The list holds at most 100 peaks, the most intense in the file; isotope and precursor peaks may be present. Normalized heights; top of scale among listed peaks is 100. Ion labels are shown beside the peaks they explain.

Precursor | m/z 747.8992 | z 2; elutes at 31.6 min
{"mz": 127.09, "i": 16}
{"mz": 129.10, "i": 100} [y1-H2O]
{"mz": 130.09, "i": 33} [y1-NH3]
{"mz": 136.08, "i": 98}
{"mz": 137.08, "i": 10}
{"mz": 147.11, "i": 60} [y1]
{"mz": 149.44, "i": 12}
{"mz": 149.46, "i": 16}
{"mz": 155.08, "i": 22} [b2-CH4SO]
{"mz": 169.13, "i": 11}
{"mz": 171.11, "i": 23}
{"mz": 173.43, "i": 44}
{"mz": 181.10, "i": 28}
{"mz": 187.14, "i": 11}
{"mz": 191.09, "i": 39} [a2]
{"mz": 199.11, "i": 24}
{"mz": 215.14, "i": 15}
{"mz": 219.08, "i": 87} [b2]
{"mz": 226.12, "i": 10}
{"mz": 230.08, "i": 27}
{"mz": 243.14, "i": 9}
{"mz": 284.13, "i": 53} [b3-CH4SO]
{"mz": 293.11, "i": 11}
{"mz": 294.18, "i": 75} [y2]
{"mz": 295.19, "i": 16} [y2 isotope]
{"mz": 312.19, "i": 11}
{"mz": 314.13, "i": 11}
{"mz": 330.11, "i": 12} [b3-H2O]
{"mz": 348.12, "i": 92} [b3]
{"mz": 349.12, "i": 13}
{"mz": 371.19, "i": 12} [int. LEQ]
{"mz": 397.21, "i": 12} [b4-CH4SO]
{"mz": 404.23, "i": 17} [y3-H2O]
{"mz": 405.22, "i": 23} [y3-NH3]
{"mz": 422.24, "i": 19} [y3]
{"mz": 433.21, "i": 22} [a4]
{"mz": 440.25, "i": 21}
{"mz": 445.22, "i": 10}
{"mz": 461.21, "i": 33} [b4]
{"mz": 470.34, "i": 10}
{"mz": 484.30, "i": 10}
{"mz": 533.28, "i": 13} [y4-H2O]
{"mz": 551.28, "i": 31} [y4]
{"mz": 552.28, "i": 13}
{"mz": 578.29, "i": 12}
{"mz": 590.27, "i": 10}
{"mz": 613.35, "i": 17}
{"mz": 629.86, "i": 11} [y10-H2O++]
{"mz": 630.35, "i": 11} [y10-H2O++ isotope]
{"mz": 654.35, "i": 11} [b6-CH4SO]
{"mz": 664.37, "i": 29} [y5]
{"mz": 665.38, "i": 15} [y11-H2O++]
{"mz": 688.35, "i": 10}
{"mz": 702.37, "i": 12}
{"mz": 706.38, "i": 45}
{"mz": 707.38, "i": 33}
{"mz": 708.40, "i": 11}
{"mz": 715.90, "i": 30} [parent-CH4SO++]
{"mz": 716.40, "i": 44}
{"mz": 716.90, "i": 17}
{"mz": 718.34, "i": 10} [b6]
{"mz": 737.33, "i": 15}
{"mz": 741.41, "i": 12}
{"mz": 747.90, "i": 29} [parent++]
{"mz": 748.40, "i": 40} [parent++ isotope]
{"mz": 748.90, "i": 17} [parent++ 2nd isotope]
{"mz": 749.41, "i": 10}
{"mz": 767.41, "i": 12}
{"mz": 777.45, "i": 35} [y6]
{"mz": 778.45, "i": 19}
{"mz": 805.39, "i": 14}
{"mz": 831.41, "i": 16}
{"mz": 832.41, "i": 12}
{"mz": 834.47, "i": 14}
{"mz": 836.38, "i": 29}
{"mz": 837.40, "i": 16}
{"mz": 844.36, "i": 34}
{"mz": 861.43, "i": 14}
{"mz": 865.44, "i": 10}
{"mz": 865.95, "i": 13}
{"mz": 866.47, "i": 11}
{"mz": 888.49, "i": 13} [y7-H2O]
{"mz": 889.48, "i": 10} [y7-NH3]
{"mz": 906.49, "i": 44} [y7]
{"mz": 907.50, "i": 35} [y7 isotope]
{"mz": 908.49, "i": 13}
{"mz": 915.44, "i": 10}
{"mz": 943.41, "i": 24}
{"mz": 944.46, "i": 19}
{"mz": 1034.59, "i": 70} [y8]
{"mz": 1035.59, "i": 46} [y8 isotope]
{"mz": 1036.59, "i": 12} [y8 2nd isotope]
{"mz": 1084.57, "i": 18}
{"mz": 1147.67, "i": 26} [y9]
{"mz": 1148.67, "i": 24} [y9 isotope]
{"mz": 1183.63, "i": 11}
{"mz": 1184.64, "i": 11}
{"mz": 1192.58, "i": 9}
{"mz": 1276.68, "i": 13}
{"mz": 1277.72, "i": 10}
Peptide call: M[Oxidation]AEIKELLEQFK
Confidence in the match: secure
Lower-ranked matches: none found
Calculated monoisotopic mass: 1493.7800 Da | Precursor mass error: +2.6 ppm | Explained intensity: 55% | Backbone bonds with an ion: 10 of 11 | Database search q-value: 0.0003 | Protein match: 2-hydroxyglutaryl-CoA dehydratase D-component (hgdB, D5RC19) | Stretches of unproven order: M1-A2

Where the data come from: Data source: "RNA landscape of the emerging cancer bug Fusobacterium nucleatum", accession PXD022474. Organism of origin: Fusobacterium nucleatum subsp. nucleatum ATCC 23726. Enzyme used for proteolysis: trypsin. Acquired on Orbitrap Fusion with HCD.